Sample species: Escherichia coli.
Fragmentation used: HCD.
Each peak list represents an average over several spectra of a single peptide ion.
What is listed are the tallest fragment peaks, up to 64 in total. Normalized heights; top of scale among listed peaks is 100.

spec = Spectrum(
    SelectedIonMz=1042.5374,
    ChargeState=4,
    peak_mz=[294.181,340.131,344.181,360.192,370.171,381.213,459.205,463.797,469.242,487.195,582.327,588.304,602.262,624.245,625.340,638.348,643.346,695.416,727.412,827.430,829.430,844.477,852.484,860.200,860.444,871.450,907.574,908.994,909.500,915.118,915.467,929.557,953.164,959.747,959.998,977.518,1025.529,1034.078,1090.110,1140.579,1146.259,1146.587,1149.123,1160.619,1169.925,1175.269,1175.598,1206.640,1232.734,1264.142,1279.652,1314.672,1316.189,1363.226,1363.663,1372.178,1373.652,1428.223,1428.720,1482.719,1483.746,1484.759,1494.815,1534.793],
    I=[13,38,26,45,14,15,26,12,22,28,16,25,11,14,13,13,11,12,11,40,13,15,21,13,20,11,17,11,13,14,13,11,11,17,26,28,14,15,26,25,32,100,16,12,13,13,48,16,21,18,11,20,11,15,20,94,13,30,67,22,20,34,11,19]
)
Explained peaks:
463.797,y8++
844.477,y15++
908.994,y16++
1034.078,y18++
1149.123,y20++
1264.142,y22++
1314.672,y23++
1372.178,y24++
915.118,y24+++
1428.720,y25++
1534.793,y27++
1146.587,y31+++
1175.598,y32+++
959.747,y35++++
643.346,b6
827.430,b8
1363.663,y24-NH3++
625.340,b6-H2O
344.181,internal-TEI
370.171,internal-PGSQ
459.205,internal-DTEI
469.242,internal-PGSQV
582.327,internal-PGSQVL
909.500,y16++ isotope
915.467,y24+++ isotope
959.998,y35++++ isotope
Possible peptides: {"LMSPTISPGSQVLIN(deam)TDDTEIHEGIYALEDRNGLVVLR": "90%"}
Formula: C181H296N48O62S; Monoisotopic mass: 4166.1205 Da; Residues the ladder does not order: L1-S3, P4-I6, G9-Q11, V12-L13, T19-E20, I21-H22, G24-D30, R31-R38